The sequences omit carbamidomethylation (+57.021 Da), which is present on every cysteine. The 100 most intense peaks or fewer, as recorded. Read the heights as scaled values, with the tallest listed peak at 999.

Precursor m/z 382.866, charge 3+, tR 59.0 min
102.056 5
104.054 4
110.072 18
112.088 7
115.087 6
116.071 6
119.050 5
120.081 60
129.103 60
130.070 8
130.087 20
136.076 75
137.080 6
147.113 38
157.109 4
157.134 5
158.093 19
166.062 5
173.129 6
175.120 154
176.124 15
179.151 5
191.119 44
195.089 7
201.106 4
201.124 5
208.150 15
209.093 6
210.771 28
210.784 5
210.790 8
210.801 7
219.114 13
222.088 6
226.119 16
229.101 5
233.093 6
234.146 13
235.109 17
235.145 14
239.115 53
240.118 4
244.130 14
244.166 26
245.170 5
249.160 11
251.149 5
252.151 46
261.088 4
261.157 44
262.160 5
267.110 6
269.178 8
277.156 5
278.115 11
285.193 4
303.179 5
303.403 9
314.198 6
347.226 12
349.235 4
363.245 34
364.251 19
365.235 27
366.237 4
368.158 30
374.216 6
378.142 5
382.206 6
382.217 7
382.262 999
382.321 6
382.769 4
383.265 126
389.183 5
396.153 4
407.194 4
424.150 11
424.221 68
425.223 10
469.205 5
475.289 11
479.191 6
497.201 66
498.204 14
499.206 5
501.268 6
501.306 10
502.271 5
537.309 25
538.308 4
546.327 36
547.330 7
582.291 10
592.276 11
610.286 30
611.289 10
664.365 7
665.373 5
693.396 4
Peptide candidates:
#1 THEELLYNK (confidence 99%)
Modified residues: none; Monoisotopic mass: 1145.5717 Da; Cleavages seen: 7 of 8; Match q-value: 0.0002; Protein match: NADH dehydrogenase (ubiquinone) 23 kDa subunit (ND-23, Q9VF27); Residues: 184-192; Precursor neutral mass: 1145.576 Da; Peptide ends: one end was not made by the enzyme; Residues the ladder does not order: T1-H2
Peak assignments: y1 = 147.11, y2 = 261.16, y3 = 424.22, y4 = 537.31, b2 = 239.12, b3 = 368.16, b4 = 497.20, b5 = 610.29, y1-H2O = 129.10, y1-NH3 = 130.09, y2-NH3 = 244.13, y3-NH3 = 407.19, b4-H2O = 479.19, b5-H2O = 592.28, a4 = 469.21, a5 = 582.29, int HEE-H2O = 378.14, int HEE = 396.15, imm(E) = 102.06, imm(H) = 110.07, imm(Y) = 136.08, imm(Y) iso1 = 137.08, b2 iso1 = 240.12, y2 iso1 = 262.16, y3 iso1 = 425.22, b4 iso1 = 498.20, b4 iso2 = 499.21, y4 iso1 = 538.31, b5 iso1 = 611.29

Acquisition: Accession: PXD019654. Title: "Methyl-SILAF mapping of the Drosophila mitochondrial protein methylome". The sample was taken from Drosophila melanogaster. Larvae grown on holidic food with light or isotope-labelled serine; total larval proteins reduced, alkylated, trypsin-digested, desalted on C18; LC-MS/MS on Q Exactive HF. Digestion of the proteins employed trypsin. MS2 fragmentation method: HCD.